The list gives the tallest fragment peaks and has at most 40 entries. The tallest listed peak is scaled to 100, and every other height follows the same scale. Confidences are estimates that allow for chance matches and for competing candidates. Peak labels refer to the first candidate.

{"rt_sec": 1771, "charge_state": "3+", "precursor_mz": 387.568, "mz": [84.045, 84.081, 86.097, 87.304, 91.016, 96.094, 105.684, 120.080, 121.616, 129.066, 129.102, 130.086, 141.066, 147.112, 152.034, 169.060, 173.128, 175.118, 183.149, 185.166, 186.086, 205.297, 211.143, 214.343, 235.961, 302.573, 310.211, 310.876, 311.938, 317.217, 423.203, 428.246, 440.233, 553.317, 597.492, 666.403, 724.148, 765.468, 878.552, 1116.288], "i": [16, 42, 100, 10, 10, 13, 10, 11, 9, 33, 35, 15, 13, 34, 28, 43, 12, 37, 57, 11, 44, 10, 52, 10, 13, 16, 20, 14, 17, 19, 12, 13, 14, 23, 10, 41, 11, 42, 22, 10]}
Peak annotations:
mz,ion
84.045,imm Q-NH3
86.097,imm L/I
169.060,b2-NH3+
175.118,y1+
186.086,b2+
310.211,internal PLV
423.203,y3-NH3+
440.233,y3+
553.317,y4+
666.403,y5+
765.468,y6+
878.552,y7+
Likeliest peptide: GQPLVLIQHR (prob. 0.99)
Mods: none
Monoisotopic mass: 1159.6826 Da
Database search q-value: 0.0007
Protein: Prephenate dehydrogenase [NADP(+)] (ASPBRDRAFT_51846, A0A1L9UWX2)
Location: 136-145
Neutral mass: 1159.682 Da
Order taken from the database: G1-Q2, Q8-H9

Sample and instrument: Species of origin: Aspergillus brasiliensis CBS 101740. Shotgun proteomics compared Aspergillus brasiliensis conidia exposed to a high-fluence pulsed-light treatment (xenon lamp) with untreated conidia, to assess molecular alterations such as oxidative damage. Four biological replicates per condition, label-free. Sample conditions: strain: CBS 101740; material: conidia; treatment: pulsed light; dose: 1.24 J/cm2. Digestion of the proteins employed trypsin. Analysis was carried out on Q Exactive HF.